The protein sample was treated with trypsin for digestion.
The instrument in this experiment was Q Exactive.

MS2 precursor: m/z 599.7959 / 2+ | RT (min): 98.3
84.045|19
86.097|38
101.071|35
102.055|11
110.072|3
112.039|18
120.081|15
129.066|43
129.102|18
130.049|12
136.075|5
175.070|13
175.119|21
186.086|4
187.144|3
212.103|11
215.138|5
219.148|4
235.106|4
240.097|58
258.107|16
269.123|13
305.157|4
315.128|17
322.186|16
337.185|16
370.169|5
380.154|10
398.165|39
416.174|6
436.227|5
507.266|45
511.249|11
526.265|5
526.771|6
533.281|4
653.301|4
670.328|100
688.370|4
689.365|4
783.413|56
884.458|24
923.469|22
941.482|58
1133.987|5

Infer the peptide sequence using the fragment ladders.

A precursor at m/z 599.7959 with charge 2+ means a neutral mass of 1197.577 Da.

y ions: C-terminus first, starting mass water plus a proton (19.018):
y1 175.119: +156.101 = R
y2 322.186: +147.067 = F
y3 436.227: +114.041 = N
y4 507.266: +71.039 = A
y5 670.328: +163.062 = Y
y6 783.413: +113.085 = L/I
y7 884.458: +101.045 = T
y8 941.482: +57.024 = G
Interval from the last y ion to the full peptide (MH+): 257.10 = a gap, perhaps A + W, or E + Q

Reading the b ions from the N-terminus, with a proton (1.007) as the start:
b1 130.049: +129.042 = perhaps E
b2 258.107: +128.058 = Q
b3 315.128: +57.021 = G
b4 416.174: +101.046 = T

What the steps support is [129.042 Da]QGTLYANFR; they leave the rest open. L = Leu or Ile.

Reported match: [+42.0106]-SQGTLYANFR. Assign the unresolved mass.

[+42.0106]-S accounts for the 129.042 gap (calc. 129.043).
The peptide's calculated mass is 1197.578 Da.

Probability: 99%
Ion assignments: 84.045 Q-NH3 immonium, 86.097 L/I immonium, 101.071 Q immonium, 102.055 a1, 120.081 F immonium, 130.049 b1, 136.075 Y immonium, 175.119 y1, 186.086 internal-QG, 187.144 internal-TL-CO, 215.138 internal-TL, 235.106 internal-YA, 240.097 b2-H2O, 258.107 b2, 305.157 y2-NH3, 315.128 b3, 322.186 y2, 398.165 b4-H2O, 416.174 b4, 436.227 y3, 507.266 y4, 511.249 b5-H2O, 526.265 y9-H2O++, 526.771 y9-H2O++ M+1, 653.301 y5-NH3, 670.328 y5, 783.413 y6, 884.458 y7, 923.469 y8-H2O, 941.482 y8